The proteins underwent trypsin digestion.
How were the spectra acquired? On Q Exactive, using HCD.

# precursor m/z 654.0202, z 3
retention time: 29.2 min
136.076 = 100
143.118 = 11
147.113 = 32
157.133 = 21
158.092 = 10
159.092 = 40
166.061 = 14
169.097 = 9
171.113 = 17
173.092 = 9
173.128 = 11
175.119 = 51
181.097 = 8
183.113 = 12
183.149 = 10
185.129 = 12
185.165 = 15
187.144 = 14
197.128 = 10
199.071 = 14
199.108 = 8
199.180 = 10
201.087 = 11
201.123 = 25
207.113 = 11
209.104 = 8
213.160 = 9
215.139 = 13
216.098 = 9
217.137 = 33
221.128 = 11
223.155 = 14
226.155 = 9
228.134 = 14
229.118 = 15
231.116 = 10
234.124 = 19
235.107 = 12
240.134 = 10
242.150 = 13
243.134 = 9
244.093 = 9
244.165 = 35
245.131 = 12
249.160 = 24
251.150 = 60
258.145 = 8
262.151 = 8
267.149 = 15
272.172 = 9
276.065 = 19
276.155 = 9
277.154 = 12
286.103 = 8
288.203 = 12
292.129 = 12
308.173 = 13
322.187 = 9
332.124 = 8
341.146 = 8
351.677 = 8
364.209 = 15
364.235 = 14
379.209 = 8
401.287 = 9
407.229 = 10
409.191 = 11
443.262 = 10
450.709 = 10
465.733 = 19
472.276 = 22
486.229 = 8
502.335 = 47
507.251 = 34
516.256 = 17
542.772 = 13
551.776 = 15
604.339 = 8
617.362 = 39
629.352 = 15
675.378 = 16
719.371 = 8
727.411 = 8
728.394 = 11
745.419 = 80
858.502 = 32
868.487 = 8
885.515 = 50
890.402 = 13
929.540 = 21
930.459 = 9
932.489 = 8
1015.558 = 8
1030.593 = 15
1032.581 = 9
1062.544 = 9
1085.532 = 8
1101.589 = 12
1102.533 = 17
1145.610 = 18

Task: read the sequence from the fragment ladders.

Neutral mass 1959.039 Da (precursor m/z 654.0202, 3+).

y series, read from the C-terminus, starting from water plus a proton (19.018):
y1 175.119: +156.101 = R
y2 288.203: +113.084 = L/I
y3 401.287: +113.084 = L/I
y4 502.335: +101.048 = T
y5 617.362: +115.027 = D
y6 745.419: +128.057 = Q
y7 858.502: +113.083 = L/I
y8 929.540: +71.038 = A
y9 1030.593: +101.053 = T
y10 1145.610: +115.017 = D
From: last y ion; to: whole peptide (MH+); difference: 814.44 = a gap, left open

b series, read from the N-terminus, starting from a proton (1.007):
b2 251.150: +250.143 = a gap (could be H + L/I, in either order)
b3 364.235: +113.085 = L/I
b? 629.352: +265.117 = a gap (could be H + Q, in either order)
b? 930.459: +301.107 = a gap (could be D + W, in either order)
b? 1102.533: +172.074 = a gap (could be A + T, in either order)

Joining the ladders at b 629.352 and y 1145.610: 186.09 = W

Partial sequence: (250.143 Da)L(265.117 Da)WDTALQDTLLR. Mass does not tell L from I, so L stands for either.

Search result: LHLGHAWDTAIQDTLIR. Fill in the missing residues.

Gap 250.143 -> LH (250.143)
Gap 265.117 -> GHA (265.117)
Peptide mass: 1959.033 Da (calculated).

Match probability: 0.99
Peak assignments: 158.092 = y1-NH3, 159.092 = imm W, 175.119 = y1, 223.155 = a2, 251.150 = b2, 288.203 = y2, 308.173 = internal HLG, 364.209 = y6-H2O(2+), 364.235 = b3, 379.209 = internal LGHA, 401.287 = y3, 465.733 = b8(2+), 502.335 = y4, 507.251 = b9-H2O(2+), 516.256 = b9(2+), 542.772 = b10-H2O(2+), 551.776 = b10(2+), 617.362 = y5, 629.352 = b6, 727.411 = y6-H2O, 728.394 = y6-NH3, 745.419 = y6, 858.502 = y7, 929.540 = y8, 930.459 = b8, 1030.593 = y9, 1102.533 = b10, 1145.610 = y10